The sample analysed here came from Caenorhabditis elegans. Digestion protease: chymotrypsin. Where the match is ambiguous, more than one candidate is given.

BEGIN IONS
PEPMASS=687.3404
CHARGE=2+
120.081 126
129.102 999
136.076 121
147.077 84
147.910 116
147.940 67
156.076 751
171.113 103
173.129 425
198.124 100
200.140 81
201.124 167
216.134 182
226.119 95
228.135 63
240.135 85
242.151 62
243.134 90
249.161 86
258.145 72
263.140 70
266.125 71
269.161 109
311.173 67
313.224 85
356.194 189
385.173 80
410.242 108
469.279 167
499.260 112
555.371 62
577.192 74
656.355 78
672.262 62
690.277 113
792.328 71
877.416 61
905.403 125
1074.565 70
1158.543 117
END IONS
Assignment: SKSDMENIISIH, high
Mods: none
Molecular formula: C57H96N16O21S
Calculated monoisotopic mass: 1372.6657 Da
Mass error: +0.4 ppm
Explained intensity: 31%
Backbone bonds with an ion: 6 of 11
Source protein: Probable holocytochrome-c-type synthase (cchl-1, P53703)
Position in protein: 132-143
Peaks accounted for: 156.076 y1 | 269.161 y2 | 356.194 y3 | 469.279 y4 | 1158.543 y10 | 216.134 b2 | 792.328 b7 | 905.403 b8 | 198.124 b2-H2O